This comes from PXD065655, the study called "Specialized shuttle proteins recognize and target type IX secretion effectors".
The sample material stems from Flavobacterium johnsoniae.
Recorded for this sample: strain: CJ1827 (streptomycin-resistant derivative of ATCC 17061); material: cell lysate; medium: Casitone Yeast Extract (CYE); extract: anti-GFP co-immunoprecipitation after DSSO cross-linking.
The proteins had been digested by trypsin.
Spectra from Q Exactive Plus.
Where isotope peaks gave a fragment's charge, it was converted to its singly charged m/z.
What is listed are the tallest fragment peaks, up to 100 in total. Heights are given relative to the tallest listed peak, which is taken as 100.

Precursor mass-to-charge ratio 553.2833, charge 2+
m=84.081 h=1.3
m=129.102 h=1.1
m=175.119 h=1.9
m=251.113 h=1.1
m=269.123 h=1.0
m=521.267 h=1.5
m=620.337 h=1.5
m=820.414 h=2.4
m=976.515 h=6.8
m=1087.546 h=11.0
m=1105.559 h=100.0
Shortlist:
1. ERAEVTGSTR - strong
Modifications: none
Molecular formula: C43H76N16O18
Mass error: -0.3 ppm
Backbone bonds with an ion: 5 of 9
Species: Flavobacterium johnsoniae
Observed mass: 1104.552 Da
Order not fixed by the main ion series: A3-E4, T6-T9
Ion assignments: y(1) (175.119) | b(2)-NH3 (269.123) | y(5) (521.267) | y(6) (620.337) | y(8) (820.414) | y(9) (976.515) | prec (1105.559)